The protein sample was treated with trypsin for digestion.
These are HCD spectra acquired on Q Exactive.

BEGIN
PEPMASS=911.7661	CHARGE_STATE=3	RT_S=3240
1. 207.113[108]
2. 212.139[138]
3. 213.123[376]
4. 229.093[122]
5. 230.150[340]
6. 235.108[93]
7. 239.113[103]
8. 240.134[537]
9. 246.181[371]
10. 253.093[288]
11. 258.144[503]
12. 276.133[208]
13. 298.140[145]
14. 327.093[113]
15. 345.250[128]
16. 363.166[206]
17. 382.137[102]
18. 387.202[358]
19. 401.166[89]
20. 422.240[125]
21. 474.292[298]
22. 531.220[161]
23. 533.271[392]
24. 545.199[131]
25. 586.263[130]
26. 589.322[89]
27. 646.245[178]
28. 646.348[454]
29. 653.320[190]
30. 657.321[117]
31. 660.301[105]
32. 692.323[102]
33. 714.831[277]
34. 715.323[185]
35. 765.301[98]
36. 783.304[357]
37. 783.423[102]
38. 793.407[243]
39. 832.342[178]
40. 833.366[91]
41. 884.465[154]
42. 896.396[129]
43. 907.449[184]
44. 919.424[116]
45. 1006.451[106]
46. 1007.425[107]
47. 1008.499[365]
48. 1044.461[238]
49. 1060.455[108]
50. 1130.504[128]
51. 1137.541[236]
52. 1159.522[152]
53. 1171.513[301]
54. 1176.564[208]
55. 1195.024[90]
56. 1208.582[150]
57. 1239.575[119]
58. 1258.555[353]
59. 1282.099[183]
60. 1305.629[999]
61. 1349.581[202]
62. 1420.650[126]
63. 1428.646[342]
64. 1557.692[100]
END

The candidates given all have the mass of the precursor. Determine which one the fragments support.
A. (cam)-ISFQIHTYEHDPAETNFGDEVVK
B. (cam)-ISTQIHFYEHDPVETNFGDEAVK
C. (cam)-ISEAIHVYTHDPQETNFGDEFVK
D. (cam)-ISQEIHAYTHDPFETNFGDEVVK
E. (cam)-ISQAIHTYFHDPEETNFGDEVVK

Result: A, (cam)-ISFQIHTYEHDPAETNFGDEVVK. Per candidate, the matched b and y ions number 26 for A, 13 for B, 4 for C, 14 for D and 14 for E.

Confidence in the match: 85%
Interpreted peaks:
207.11,int. SF-CO
230.15,a2
235.11,int. SF
239.11,int. HT
240.13,b2-H2O
246.18,y2
253.09,int. HD
258.14,b2
276.13,int. FQ
298.14,int. PAE
345.25,y3
363.17,int. SFQ
382.14,int. EHD
387.20,b3-H2O
401.17,int. GDEV
474.29,y4
531.22,int. HTYE
533.27,b4
545.20,int. YEHD
589.32,y5
646.35,b5
653.32,y12++
657.32,b10++
660.30,int. PAETNF
714.83,b11++
783.42,b6
793.41,y7
884.47,b7
907.45,y8
1008.50,y9
1044.46,b17++
1130.50,b19++
1137.54,y10
1159.52,b9-NH3
1176.56,b9
1195.02,b20++
1208.58,y11
1282.10,y22++
1305.63,y12
1420.65,y13
1428.65,b11
1557.69,y14